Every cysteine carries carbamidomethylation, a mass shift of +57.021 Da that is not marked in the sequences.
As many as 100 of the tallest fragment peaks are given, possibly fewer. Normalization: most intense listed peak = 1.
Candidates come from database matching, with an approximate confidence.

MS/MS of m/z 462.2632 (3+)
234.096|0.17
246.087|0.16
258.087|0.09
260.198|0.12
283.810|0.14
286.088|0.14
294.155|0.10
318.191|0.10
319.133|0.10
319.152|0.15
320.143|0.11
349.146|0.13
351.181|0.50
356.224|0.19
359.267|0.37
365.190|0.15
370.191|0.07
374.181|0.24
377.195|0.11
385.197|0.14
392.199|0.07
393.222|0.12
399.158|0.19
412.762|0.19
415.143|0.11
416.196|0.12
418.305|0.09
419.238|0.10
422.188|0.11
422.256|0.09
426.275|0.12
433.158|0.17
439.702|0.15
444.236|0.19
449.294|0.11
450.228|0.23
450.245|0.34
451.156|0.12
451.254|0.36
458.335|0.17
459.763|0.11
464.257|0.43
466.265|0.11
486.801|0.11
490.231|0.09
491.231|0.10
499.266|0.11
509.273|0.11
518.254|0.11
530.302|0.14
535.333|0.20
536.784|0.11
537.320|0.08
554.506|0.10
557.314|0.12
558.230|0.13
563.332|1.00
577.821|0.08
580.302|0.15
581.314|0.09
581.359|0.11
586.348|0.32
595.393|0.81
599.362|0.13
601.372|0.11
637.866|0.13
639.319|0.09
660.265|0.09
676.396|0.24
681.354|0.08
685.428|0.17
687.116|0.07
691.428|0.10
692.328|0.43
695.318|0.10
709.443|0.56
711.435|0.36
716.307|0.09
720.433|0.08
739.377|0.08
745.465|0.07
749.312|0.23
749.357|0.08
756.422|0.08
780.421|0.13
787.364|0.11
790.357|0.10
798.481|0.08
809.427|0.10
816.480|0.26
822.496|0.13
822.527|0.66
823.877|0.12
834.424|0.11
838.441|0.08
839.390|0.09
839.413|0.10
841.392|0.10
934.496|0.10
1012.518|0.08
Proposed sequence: LFGNMLGGHVVLK
Confidence: very strong, 99%
Calculated mass: 1383.7697 Da
Mass error: -1.4 ppm
Share of listed intensity explained: 16%
Bonds covered: 6 of 12
Source protein: ATP synthase subunit a (atpB, A0A0H3C557)
Protein positions: 179-191
Precursor neutral mass: 1383.768 Da
Order not fixed by the main ion series: L1-M5, L12-K13
Annotation:
y_2 260.198
y_3 359.267
y_4 458.335
y_5 595.393
y_7 709.443
y_8 822.527

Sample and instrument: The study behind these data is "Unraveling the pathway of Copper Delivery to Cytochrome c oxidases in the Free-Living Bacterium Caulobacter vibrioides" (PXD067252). The specimen is from Caulobacter vibrioides NA1000. Experimental condition: strain: NA1000; material: whole cells. The protease here was trypsin. Tandem mass spectra were obtained on timsTOF Pro.